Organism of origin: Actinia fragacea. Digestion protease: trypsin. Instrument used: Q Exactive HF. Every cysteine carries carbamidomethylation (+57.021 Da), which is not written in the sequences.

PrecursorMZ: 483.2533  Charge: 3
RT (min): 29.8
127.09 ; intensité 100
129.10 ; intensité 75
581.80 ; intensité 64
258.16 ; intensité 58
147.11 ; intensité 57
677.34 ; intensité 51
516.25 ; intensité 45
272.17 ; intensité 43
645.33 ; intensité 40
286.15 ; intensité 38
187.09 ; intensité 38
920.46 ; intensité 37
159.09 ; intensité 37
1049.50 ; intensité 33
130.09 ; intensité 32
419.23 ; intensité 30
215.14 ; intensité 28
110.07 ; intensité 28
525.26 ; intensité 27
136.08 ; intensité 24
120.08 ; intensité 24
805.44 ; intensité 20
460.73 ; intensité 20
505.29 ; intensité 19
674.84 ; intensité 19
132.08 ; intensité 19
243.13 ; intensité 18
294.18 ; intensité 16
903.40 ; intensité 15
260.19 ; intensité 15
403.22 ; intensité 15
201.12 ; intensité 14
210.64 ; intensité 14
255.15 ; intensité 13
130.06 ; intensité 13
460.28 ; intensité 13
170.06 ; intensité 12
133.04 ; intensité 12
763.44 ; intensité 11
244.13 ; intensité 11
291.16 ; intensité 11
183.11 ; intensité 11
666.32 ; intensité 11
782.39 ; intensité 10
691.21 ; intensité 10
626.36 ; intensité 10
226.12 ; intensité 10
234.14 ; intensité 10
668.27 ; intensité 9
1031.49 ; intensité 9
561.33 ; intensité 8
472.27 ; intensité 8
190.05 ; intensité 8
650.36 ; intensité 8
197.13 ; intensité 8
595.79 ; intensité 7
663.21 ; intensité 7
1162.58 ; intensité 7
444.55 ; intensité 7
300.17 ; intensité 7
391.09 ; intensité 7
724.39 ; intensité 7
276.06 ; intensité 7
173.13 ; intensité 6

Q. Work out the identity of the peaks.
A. 129.10: y1-H2O, 130.09: y1-NH3, 147.11: y1, 159.09: imm W, 201.12: y4-NH3++, 215.14: internal IE-CO, 243.13: internal IE, 244.13: internal DK, 258.16: a2, 260.19: y2, 272.17: internal WI-CO, 286.15: b2, 300.17: internal WI, 403.22: y8++, 460.73: y9++, 505.29: y5, 516.25: y10-H2O++, 525.26: y10++, 581.80: y11++, 666.32: y12-NH3++, 674.84: y12++, 677.34: y7, 805.44: y8, 920.46: y9, 1031.49: y10-H2O, 1049.50: y10, 1162.58: y11

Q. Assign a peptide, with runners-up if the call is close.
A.
* VWIEDKGDSSALK, 99%

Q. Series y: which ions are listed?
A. y1, y2, y5, y7, y8, y9, y10, y11 and y12.

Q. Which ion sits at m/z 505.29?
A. Ion: y5. m/z: 505.29. Corresponds to the last 5 residues (SSALK), charge 1+.

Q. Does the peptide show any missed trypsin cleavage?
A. 1, located after K6.

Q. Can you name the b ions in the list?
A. b2.